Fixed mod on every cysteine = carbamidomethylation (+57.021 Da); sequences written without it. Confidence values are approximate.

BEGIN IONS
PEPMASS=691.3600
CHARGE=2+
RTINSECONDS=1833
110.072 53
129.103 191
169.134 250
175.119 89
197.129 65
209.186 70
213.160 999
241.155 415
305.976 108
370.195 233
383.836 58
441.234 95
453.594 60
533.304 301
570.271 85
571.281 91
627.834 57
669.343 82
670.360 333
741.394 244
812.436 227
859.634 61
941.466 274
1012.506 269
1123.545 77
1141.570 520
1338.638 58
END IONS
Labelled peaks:
y1: 175.119
y5: 533.304
y6: 670.360
y7: 741.394
y8: 812.436
y9: 941.466
y10: 1012.506
y11: 1141.570
y11^2: 571.281
y12^2: 627.834
b2: 241.155
b3: 370.195
b4: 441.234
b5: 570.271
y11-18: 1123.545
a2: 213.160
imm. H: 110.072
First choice: (+26)-TIEAEAAHGTVTR, probability 0.55 or something else, probability 0.45
Measured neutral mass: 1380.705 Da

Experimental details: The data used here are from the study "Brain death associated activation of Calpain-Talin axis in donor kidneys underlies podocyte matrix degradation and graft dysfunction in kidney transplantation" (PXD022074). Sample organism: Homo sapiens. Sample conditions: run type: fraction series; material: kidney cortex biopsy, pooled; fraction: gel slice 14. Enzyme: trypsin. Data were collected on Q Exactive HF.